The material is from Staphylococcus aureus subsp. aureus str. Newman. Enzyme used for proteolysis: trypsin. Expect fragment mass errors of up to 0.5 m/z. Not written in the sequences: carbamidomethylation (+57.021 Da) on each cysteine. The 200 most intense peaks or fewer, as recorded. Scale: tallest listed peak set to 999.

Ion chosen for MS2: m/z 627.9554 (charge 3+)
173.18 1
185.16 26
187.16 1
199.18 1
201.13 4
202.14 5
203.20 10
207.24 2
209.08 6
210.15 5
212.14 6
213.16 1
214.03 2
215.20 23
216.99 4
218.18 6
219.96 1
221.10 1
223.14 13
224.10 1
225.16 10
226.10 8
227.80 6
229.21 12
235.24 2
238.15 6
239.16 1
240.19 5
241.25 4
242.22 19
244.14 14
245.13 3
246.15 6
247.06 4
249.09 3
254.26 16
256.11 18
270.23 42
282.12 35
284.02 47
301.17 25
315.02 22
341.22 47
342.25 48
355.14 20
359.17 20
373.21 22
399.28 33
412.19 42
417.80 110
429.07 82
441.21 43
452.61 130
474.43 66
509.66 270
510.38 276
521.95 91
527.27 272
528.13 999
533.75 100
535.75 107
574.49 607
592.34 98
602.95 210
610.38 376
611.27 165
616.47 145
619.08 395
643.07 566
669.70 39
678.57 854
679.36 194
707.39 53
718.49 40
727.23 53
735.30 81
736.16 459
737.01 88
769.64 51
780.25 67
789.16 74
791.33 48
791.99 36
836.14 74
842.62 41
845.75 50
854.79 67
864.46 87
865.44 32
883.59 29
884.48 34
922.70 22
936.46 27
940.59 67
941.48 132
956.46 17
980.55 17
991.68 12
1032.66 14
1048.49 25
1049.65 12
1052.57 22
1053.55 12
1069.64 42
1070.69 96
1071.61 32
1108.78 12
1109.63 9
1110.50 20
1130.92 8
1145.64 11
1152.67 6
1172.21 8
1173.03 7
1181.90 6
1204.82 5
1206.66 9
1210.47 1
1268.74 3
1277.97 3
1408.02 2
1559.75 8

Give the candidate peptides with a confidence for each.
[Gln->pyro-Glu]-QGDQDAHEAIRPSSTMR, 99%

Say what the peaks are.
* 678.57 = y6 or y12++
* 574.49 = y10++
* 643.07 = y11++
* 736.16 = y13++
* 527.27 = b5
* 509.66 = y9++
* 602.95 = b11++
* 417.80 = y7++
* 533.75 = y14+++
* 864.46 = b8
* 735.30 = b7
* 789.16 = b15++
* 854.79 = b16++
* 474.43 = y8++
* 707.39 = a7
* 284.02 = b3
* 412.19 = b4
* 718.49 = b7-NH3
* 865.44 = b8 isotope
* 1048.49 = b10
* 1049.65 = b10 isotope

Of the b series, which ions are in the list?
b3, b4, b5, b7, b8, b10, b11, b15 and b16.

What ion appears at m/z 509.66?
At m/z 509.66 the ion is y9++, which denotes the last 9 residues (AIRPSSTMR), charge 2+.